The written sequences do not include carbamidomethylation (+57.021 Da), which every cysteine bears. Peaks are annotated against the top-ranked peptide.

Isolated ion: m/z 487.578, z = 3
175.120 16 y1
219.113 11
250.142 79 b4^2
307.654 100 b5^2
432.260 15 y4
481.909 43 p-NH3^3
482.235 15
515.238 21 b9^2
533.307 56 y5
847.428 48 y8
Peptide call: RRADDNAETVASR (90%)
Chemical formula: C56H97N23O23
Calculated mass: 1459.7128 Da
Explained intensity: 93%
Bond coverage: 5 of 12
Protein match: Adenylate kinase (adk-2, Q5LSF6)
Protein positions: 169-181
Species: Ruegeria pomeroyi
Neutral mass: 1459.712 Da
Residues whose order the peaks leave open: R1-D4, N6-E8, V10-S12

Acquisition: Species in the dataset: Alteromonas macleodii and Ruegeria pomeroyi DSS-3. Sample conditions: strain: DSS-3; material: cells; medium: acetate. The sample was digested using trypsin. Analysis was carried out on Orbitrap Fusion.